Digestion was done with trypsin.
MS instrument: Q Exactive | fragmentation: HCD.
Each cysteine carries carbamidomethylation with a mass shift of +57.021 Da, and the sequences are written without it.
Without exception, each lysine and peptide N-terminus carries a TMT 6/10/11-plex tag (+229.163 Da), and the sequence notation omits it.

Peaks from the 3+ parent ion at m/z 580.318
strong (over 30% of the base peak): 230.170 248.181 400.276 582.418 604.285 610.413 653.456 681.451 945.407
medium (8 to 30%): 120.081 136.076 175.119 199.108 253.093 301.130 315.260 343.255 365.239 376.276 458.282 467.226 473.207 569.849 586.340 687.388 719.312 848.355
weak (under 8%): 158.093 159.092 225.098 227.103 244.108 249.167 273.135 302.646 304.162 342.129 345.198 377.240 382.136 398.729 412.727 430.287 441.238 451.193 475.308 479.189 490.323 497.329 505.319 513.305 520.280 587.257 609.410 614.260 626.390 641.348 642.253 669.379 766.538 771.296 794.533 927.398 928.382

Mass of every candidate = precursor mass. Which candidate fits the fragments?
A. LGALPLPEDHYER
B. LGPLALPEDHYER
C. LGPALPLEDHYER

LGPLALPEDHYER, listed as B. For the b and y ions, the match counts are 13 for A, 15 for B and 11 for C.

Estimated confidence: 0.99
Labelled peaks: 136.076 Imm-Y; 158.093 y_1-NH3+; 175.119 y_1+; 199.108 internal-PE-CO; 225.098 internal-DH-CO; 227.103 internal-PE; 230.170 intact tag; 253.093 internal-DH; 273.135 internal-HY-CO; 301.130 internal-HY; 302.646 y_4++; 304.162 y_2+; 315.260 a_1+; 342.129 internal-PED; 343.255 b_1+; 382.136 internal-EDH; 400.276 b_2+; 467.226 y_3+; 473.207 y_7++; 479.189 internal-PEDH; 497.329 b_3+; 582.418 a_4+; 587.257 y_4-NH3+; 604.285 y_4+; 610.413 b_4+; 642.253 internal-PEDHY; 653.456 a_5+; 681.451 b_5+; 719.312 y_5+; 766.538 a_6+; 771.296 internal-PEDHYE; 794.533 b_6+; 848.355 y_6+; 927.398 y_7-H2O+; 928.382 y_7-NH3+; 945.407 y_7+